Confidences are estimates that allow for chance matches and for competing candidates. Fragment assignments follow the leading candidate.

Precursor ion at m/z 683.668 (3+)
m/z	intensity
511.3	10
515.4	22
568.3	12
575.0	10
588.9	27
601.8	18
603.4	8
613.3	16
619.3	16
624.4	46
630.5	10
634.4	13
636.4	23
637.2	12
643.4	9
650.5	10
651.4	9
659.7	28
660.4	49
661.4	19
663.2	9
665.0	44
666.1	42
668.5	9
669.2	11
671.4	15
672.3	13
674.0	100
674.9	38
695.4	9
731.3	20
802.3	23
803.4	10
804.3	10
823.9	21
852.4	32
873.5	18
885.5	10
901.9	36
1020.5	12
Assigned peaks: y5+ 603.4; y6+ 660.4; y7+ 731.3; y8+ 802.3; y10+ 1020.5; y11++ 575.0; y16++ 885.5; b6+ 636.4; b9++ 515.4; b10++ 588.9; b11++ 624.4; b13++ 695.4; b16++ 823.9; b6-NH3+ 619.3; y12++ or y6-NH3+ 643.4; y9+ or b17++ 873.5; b6+ isotope 637.2; y6+ isotope 661.4; y8+ isotope 803.4
Candidate peptides:
#1 AAHEQVQHQFAAAGAEVER (high, 99%)
Mods: none; Theoretical neutral mass: 2047.9824 Da; Explained intensity: 43%; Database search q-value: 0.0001; From protein: Methyl-accepting transducer domain-containing protein (CHLRE_12g560450v5, A0A2K3D5H8); Protein positions: 2186-2204; Protein's organism: Chlamydomonas reinhardtii; Precursor neutral mass: 2047.982 Da; Stretches of unproven order: A1-H3, E4-V6, Q7-H8, A15-E16, V17-R19

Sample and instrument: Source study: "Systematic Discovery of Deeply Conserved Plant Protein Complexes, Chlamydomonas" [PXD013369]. Taxon: Chlamydomonas reinhardtii. Sample details: run type: fraction series; material: whole cells; fraction: 50. The protease used was trypsin. Fragmentation type: CID. Fragment masses are of low resolution, good to about 0.5 m/z.